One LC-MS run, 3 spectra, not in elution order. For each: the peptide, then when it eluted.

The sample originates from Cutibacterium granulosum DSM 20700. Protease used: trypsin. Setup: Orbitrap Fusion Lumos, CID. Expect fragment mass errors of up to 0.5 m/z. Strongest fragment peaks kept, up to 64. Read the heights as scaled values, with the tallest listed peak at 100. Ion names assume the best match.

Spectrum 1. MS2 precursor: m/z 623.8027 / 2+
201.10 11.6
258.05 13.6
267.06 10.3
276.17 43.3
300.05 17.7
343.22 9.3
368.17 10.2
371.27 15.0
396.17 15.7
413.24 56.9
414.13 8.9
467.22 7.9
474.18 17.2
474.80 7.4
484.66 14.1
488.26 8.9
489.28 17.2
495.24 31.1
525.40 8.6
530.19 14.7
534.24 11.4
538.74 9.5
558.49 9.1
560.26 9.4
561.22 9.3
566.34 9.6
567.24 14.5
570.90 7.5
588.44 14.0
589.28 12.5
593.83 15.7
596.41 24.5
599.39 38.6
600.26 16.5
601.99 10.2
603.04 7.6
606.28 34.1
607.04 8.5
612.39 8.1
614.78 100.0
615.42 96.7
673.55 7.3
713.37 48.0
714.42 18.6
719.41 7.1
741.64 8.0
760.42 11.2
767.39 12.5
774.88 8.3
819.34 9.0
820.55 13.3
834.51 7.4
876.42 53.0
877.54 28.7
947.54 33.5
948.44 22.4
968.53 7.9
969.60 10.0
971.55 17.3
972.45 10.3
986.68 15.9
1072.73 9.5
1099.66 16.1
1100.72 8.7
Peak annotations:
276.17 → y2 +TR
413.24 → y3 +H
599.39 → y4 +W
713.37 → y5 +N
876.42 → y6 +Y
947.54 → y7 +A
538.74 → y8++ +E
567.24 → y9++ +G
300.05 → b3 +LGE
371.27 → b4 +A
534.24 → b5 +Y
834.51 → b7 +NW
971.55 → b8 +H
396.17 → y3-NH3
343.22 → a4
614.78 → prec-H2O++
414.13 → y3 isotope
600.26 → y4 isotope
714.42 → y5 isotope
877.54 → y6 isotope
948.44 → y7 isotope
972.45 → b8 isotope
Best hit: LGEAYNWHTR
Chance of being right: 99%
RT (min): 35.4

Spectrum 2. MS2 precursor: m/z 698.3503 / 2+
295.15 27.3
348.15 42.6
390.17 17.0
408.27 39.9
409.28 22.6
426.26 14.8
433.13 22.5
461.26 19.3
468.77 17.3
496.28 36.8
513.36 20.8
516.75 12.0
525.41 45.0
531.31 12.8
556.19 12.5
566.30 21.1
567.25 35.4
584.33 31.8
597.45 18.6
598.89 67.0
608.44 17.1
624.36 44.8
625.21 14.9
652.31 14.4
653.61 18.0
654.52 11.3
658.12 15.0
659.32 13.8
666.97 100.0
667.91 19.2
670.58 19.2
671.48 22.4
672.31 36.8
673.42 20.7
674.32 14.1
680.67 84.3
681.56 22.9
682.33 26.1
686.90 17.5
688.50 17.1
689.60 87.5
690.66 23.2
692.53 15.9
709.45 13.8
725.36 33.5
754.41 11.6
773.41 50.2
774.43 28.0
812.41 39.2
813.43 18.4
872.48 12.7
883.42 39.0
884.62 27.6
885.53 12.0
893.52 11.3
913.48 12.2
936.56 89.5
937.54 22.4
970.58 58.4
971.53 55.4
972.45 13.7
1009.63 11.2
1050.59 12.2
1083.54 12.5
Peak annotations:
496.28 → y4
624.36 → y6 +GA
725.36 → y7 +T
812.41 → y8 +S
883.42 → y9 +A
970.58 → y10 +S
1083.54 → y11 +L
426.26 → b4
513.36 → b5 +S
584.33 → b6 +A
671.48 → b7 +S
295.15 → b3-H2O
408.27 → b4-H2O
566.30 → b6-H2O
754.41 → b8-H2O
872.48 → a10
567.25 → y5 or b6-NH3
689.60 → prec-H2O++
625.21 → y6 isotope
813.43 → y8 isotope
884.62 → y9 isotope
Best hit: NPTLSASTGASYAR
Chance of being right: 99%
RT (min): 28.5

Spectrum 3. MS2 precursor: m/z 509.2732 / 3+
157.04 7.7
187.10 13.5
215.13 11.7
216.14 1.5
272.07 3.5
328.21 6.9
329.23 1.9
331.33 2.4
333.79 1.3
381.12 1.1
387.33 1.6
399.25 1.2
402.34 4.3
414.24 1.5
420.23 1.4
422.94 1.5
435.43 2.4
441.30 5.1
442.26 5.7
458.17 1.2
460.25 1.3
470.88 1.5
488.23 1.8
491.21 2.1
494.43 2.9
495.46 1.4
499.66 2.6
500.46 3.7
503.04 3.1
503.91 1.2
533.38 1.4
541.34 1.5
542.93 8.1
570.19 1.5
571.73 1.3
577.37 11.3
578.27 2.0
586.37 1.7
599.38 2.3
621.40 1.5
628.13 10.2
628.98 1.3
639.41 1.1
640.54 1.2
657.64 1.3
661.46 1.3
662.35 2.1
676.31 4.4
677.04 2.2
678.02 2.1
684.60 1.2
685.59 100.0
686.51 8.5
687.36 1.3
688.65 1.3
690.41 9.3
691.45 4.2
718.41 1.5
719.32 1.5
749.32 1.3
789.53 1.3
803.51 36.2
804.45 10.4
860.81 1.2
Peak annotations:
662.35 → y5
542.93 → y9++
599.38 → y10++ +L
628.13 → y11++ +G
685.59 → y12++ +D
157.04 → b2 +GV
272.07 → b3 +D
442.26 → b5 +GL
690.41 → b13++
676.31 → y12-H2O++
Best hit: GVDGLVHVSELSWK
Chance of being right: 99%
RT (min): 54.1